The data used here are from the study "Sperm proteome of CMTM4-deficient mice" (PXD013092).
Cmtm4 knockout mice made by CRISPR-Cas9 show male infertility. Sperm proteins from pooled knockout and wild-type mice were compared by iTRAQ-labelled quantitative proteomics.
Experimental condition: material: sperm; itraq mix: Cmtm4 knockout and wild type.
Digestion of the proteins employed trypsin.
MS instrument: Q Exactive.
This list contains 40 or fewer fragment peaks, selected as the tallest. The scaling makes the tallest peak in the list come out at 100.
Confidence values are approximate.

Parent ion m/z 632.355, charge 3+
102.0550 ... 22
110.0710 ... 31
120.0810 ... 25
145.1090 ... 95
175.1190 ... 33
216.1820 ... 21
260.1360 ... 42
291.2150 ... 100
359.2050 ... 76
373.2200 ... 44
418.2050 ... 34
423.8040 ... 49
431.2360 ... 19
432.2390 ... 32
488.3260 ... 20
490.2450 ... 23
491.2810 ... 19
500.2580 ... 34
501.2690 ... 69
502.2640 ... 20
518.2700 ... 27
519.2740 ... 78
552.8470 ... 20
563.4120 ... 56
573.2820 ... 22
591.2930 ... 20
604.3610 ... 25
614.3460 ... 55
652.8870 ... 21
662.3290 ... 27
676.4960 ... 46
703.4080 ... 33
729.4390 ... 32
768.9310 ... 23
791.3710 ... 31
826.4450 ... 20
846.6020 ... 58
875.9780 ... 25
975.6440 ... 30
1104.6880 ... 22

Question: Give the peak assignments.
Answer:
291.2150  y1
145.1090  cleaved tag
359.2050  b2
846.6020  y5
563.4120  y2
423.8040  y5 2+
676.4960  y3
703.4080  y10 2+
791.3710  b6
975.6440  y6
662.3290  b5
490.2450  b3
768.9310  y11 2+
102.0550  immonium E
1104.6880  y7
573.2820  b4-H2O
652.8870  y9 2+
216.1820  a1
591.2930  b4
488.3260  y6 2+
552.8470  y7 2+
826.4450  y12 2+

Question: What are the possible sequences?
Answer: (+144.10)-VN(+0.98)MTAEEEGLLK(+144.10)K(+144.10)
Est. probability: 0.99

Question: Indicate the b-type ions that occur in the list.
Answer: b2, b3, b4, b5 and b6.